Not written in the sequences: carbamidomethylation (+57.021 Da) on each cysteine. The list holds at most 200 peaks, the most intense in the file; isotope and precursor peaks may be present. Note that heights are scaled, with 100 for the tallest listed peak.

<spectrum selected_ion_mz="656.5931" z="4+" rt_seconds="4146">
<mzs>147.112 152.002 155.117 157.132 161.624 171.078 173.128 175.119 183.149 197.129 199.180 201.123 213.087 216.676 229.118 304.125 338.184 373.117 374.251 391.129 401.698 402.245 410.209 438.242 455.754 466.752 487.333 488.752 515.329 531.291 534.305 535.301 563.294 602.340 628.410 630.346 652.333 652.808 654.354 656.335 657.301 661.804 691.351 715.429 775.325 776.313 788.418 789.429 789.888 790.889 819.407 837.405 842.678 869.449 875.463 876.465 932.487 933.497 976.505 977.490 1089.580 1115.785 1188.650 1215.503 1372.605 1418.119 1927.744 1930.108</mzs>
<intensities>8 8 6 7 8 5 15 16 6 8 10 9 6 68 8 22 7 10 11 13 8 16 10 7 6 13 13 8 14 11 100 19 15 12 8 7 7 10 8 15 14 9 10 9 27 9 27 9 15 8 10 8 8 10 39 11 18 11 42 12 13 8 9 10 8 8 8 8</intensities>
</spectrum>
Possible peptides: {"IPQSHIQQICETVLTSGEDLARK": 0.99}
Molecular formula: C111H187N33O38S
Precursor mass error: -0.1 ppm
Share of listed intensity explained: 32%
Cleavages seen: 11 of 22
Protein: Glutathione S-transferase LANCL1 (LANCL1, F1MVX2)
Protein positions: 174-196
Protein's organism: Bos taurus
Measured neutral mass: 2622.343 Da
Marked peaks:
mz,ion
147.112,y1
183.149,a2
373.117,int(CET-H2O)
374.251,y3
391.129,int(CET)
466.752,b8++
487.333,y4
488.752,y9++
563.294,b5
652.333,parent-NH3++++
691.351,int(PQSHIQ)
788.418,y7
789.888,y14++
875.463,y8
876.465,y8 iso1
932.487,b8
933.497,b8 iso1
976.505,y9
1089.580,y10
1188.650,y11

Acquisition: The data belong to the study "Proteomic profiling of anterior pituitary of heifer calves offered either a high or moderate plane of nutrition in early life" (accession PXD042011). The sample is from Bos taurus. Sample conditions: material: anterior pituitary; treatment: high plane of nutrition; time: 21 weeks of age. The digesting enzyme was trypsin. The peptide ions were fragmented by HCD; the mass spectrometer was Q Exactive HF.